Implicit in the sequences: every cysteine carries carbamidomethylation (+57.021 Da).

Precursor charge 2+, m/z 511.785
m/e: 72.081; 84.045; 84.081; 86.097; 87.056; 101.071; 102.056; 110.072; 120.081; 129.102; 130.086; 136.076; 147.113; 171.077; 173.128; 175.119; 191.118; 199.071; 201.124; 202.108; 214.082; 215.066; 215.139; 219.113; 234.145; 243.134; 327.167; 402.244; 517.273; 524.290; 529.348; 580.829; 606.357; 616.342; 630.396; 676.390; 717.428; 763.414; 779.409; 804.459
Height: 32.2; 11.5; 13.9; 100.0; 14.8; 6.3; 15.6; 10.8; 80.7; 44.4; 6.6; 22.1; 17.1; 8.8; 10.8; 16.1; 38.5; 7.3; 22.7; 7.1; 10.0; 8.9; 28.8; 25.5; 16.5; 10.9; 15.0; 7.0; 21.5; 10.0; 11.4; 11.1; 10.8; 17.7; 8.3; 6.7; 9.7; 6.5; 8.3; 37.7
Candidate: FASSTGLAIR - 99%
Mods: none; Elemental formula: C45H75N13O14; Theoretical neutral mass: 1021.5556 Da; Matched intensity: 43%; Cleavages seen: 5 of 9; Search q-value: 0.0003; Neutral mass: 1021.555 Da
Peak labels: {"imm. L/I": 86.097, "imm. F": 120.081, "y1+": 175.119, "a2+": 191.118, "b2+": 219.113, "y5+": 529.348, "y6+": 630.396, "y7+": 717.428, "y8+": 804.459}
Likely interfering peptide: GSNFVDNLR, charge 2, m/z 511.26; its peaks: y3+ 402.244, y4+ 517.273, y5+ 616.342, y6+ 763.414

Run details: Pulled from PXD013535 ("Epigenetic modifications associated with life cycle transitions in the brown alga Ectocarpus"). The sample was prepared from Ectocarpus siliculosus. Sample details: strain: Ec32; material: histones from isolated nuclei; extract: acid-extracted histones, SDS-PAGE gel band, protease digest. Cleaved with trypsin. Instrument: Q Exactive HF-X; fragmentation: HCD.